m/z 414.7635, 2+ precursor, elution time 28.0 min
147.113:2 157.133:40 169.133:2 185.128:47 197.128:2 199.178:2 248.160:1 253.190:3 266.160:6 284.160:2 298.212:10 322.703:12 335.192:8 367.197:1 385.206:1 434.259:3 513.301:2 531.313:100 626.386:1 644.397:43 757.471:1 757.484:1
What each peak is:
531.313  y5
185.128  b2
644.397  y6
157.133  a2
322.703  y6^2
298.212  b3
335.192  y3
266.160  y5^2
434.259  y4
513.301  y5-H2O
169.133  PV-CO internal
147.113  y1
284.160  PVS internal
197.128  PV internal
757.484  y7
385.206  PVST internal
248.160  y2
626.386  y6-H2O
Proposed sequence: ALLPVSTK - 99%
Molecular formula: C38H69N9O11
Theoretical neutral mass: 827.5117 Da
Share of listed intensity explained: 98%
Neutral mass: 827.512 Da
Order not shown by the fragments: none

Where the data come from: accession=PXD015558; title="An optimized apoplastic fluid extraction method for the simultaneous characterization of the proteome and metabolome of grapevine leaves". Sample organism: Vitis vinifera. The enzyme used for digestion was trypsin. Spectra were acquired on TripleTOF 6600.